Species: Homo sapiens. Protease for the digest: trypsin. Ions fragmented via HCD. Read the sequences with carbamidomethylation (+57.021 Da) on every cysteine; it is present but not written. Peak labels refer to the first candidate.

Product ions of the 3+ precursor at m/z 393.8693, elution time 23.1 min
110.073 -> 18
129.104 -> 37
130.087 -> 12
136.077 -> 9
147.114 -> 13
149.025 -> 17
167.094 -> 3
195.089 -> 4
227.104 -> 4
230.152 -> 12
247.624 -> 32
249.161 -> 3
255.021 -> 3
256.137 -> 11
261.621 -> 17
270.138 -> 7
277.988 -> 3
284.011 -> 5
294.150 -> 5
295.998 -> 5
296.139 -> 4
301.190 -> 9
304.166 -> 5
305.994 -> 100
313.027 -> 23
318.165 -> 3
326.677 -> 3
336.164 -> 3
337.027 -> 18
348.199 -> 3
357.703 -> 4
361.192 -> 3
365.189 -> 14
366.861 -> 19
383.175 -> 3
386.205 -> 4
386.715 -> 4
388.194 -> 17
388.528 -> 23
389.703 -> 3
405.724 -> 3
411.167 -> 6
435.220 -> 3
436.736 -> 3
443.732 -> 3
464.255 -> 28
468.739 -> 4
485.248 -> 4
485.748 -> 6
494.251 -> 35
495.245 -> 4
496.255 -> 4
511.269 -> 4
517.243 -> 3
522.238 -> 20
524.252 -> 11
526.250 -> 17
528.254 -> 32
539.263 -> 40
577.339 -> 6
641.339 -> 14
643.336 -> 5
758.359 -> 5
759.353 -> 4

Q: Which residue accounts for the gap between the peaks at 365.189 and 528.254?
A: Observed difference: 163.065. Matching residue: tyrosine (Y). Residue mass: 163.063.

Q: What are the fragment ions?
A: 147.114 is y1 +K; 294.150 is y2 +M[Oxidation]; 365.189 is y3 +A; 528.254 is y4 +Y; 641.339 is y5 +I; 389.703 is y6(2+) +H; 468.739 is y8(2+) +TG; 526.250 is y9(2+) +D; 539.263 is b5; 270.138 is b5(2+); 326.677 is b6(2+) +I; 443.732 is b8(2+) +YA; 517.243 is b9(2+) +M[Oxidation]; 129.104 is y1-H2O; 130.087 is y1-NH3; 230.152 is y2-CH4SO; 301.190 is y3-CH4SO; 464.255 is y4-CH4SO; 577.339 is y5-CH4SO; 357.703 is y6-CH4SO(2+); 436.736 is y8-CH4SO(2+); 494.251 is y9-CH4SO(2+); 227.104 is b2-NH3; 522.238 is b5-NH3; 261.621 is b5-NH3(2+); 318.165 is b6-NH3(2+); 435.220 is b8-NH3(2+); 511.269 is a5; 388.194 is precursor-NH3(3+); 296.139 is TGH internal; 411.167 is DTGH internal; 110.073 is H immonium; 136.077 is Y immonium; 388.528 is precursor-NH3(3+)+i

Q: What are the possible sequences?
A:
- KDTGHIYAM[Oxidation]K, 99%

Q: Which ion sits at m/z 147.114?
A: The signal at m/z 147.114 is annotated y1: the last residue (K), charge 1+.

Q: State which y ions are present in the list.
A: y1, y2, y3, y4, y5, y6, y8 and y9.

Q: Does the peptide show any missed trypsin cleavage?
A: Yes; the enzyme missed 1, after K1.